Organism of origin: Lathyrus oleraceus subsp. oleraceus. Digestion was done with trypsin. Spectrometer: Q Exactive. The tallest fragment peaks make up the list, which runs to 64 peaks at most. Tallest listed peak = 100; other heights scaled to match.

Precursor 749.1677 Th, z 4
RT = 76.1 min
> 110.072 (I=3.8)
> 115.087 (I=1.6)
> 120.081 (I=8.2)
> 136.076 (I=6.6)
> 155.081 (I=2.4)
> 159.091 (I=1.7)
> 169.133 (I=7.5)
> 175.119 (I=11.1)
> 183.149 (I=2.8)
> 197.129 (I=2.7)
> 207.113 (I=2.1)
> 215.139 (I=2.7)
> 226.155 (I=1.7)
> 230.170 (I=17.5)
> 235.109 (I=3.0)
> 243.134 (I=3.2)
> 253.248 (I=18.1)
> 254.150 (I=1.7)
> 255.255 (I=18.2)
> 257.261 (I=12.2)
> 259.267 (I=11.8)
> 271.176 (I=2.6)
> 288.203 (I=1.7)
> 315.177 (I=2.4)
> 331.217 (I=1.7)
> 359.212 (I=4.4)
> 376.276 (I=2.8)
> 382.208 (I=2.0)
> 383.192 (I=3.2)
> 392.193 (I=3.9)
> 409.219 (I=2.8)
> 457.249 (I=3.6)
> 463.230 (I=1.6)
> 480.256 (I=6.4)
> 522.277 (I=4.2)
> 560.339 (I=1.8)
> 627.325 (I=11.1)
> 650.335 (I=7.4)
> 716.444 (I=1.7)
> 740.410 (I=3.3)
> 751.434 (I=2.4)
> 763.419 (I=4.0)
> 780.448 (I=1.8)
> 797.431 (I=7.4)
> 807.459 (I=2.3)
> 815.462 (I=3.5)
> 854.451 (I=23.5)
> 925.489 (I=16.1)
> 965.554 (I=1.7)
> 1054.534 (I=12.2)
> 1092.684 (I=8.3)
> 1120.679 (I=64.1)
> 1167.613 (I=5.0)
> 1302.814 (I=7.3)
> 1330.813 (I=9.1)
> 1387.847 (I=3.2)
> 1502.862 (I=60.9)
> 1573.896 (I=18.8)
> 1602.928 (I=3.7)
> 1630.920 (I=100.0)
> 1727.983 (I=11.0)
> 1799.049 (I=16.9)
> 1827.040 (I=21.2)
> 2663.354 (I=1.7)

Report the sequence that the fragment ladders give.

In neutral form, the 4+ precursor at m/z 749.1677 has a mass of 2992.642 Da.

y ions, from the C-terminus, starting at water plus a proton (19.018):
y1 175.119: +156.101 = R
y3 409.219: +234.100 = maybe A + Y, or F + S, or H + P; order not shown
y4 480.256: +71.037 = A
y5 627.325: +147.069 = F
y6 740.410: +113.085 = L/I
y7 797.431: +57.021 = G
y8 854.451: +57.020 = G
y9 925.489: +71.038 = A
y10 1054.534: +129.045 = E
y11 1167.613: +113.079 = L/I
Remaining mass between the last y ion and MH+: 1826.04 = residues left unassigned

b ions read from the N-terminal end; the starting point is a proton (1.007):
b1 359.212: +358.205 = E with the terminal +229.16
b2 522.277: +163.065 = Y
b3 650.335: +128.058 = Q
b4 763.419: +113.084 = L/I
b5 1120.679: +357.260 = K(+229.16)
b7 1330.813: +210.134 = maybe L/I + P; order not shown
b8 1387.847: +57.034 = G
b9 1502.862: +115.015 = D
b10 1573.896: +71.034 = A
b11 1630.920: +57.024 = G
b12 1727.983: +97.063 = P
b13 1827.040: +99.057 = V

What the steps support is (tmt)-EYQLK(tmt)[gap 210.134]GDAGPVLEAGGLFA[gap 234.100]R; they leave the rest open. Leu and Ile weigh the same, so both are written L.

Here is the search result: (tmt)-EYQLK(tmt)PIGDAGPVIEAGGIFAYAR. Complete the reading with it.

210.134 = PI (calculated 210.137)
234.100 = YA (calculated 234.100)
Its calculated mass is 2992.643 Da, and the precursor gives 2992.642.

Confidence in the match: 99%
Annotation: b11 1630.92 | b5 1120.68 | b9 1502.86 | y8 854.45 | b13 1827.04 | b10 1573.90 | tag ion 230.17 | a13 1799.05 | y9 925.49 | y10 1054.53 | y1 175.12 | y5 627.33 | b12 1727.98 | b7 1330.81 | a5 1092.68 | imm F 120.08 | internal PV-CO 169.13 | y7 797.43 | b3 650.34 | a7 1302.81 | imm Y 136.08 | y4 480.26 | y11 1167.61 | b1 359.21 | b2 522.28 | b4 763.42 | y3-NH3 392.19 | a11 1602.93 | y6 740.41 | internal PIGD 383.19 | internal IE 243.13 | b8 1387.85 | internal AY 235.11 | y3 409.22 | internal IE-CO 215.14 | internal PV 197.13 | internal GP 155.08 | internal AY-CO 207.11 | a1 331.22 | internal GPV 254.15 | y4-NH3 463.23